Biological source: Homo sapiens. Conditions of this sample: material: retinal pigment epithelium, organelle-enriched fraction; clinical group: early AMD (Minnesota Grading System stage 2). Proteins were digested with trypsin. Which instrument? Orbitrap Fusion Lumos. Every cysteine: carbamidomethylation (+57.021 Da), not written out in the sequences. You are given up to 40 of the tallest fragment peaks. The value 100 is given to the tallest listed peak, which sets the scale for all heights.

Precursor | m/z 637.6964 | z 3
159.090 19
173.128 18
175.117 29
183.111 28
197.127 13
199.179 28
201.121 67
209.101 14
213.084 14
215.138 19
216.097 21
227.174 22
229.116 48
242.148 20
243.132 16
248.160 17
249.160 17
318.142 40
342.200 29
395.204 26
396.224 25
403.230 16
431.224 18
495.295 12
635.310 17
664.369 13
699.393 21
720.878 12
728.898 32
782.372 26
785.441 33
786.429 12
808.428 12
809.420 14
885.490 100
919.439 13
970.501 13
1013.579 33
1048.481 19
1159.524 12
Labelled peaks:
885.490 → y8
1013.579 → y9 +K
664.369 → y12(2+) +TNV
728.898 → y13(2+) +E
785.441 → y14(2+) +I
229.116 → b2 +LD
342.200 → b3 +I
201.121 → a2
Best match: LDIIETNVKPSILEAQK - 90%
Mods: none | Theoretical neutral mass: 1910.0724 Da | Precursor error: -2.7 ppm | Intensity explained: 37% | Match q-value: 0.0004 | Precursor neutral mass: 1910.067 Da | Order taken from the database: L1-D2, T6-V8, P10-K17